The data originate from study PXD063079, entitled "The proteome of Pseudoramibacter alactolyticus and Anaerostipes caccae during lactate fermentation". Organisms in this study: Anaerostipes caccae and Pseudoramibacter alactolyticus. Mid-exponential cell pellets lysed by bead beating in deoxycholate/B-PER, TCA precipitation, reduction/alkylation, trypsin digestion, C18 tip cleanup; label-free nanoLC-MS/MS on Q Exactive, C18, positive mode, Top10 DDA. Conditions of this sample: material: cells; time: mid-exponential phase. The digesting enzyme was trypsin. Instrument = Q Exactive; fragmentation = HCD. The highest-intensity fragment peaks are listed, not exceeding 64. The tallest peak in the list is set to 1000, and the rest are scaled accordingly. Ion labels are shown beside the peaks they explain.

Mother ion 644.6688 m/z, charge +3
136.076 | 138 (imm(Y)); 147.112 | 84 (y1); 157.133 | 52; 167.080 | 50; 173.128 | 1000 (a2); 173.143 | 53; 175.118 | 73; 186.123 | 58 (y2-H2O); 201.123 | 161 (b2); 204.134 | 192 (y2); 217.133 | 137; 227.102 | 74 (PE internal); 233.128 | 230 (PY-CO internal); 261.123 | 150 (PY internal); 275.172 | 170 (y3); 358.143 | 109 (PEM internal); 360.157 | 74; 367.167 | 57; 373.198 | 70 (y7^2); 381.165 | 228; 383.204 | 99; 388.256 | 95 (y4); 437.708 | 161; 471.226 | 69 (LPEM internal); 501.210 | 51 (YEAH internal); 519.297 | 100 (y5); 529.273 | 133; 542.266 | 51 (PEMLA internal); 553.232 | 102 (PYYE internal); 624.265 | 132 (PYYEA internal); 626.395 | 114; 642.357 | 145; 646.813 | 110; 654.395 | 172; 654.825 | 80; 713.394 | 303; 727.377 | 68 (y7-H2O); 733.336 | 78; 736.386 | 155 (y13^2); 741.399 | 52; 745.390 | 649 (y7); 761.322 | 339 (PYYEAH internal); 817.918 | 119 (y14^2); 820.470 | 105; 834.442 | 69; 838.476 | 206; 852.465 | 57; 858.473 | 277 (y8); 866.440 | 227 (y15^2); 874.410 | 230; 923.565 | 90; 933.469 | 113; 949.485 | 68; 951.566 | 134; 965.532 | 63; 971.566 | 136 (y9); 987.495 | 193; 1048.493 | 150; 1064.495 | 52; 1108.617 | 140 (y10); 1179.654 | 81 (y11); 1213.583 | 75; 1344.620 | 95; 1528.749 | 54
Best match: TVPYYEAHILPEMLAGK 99%
Mods: none
Molecular formula: C90H138N20O25S
Error: -0.9 ppm
Share of listed intensity explained: 57%
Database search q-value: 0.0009
Precursor neutral mass: 1930.985 Da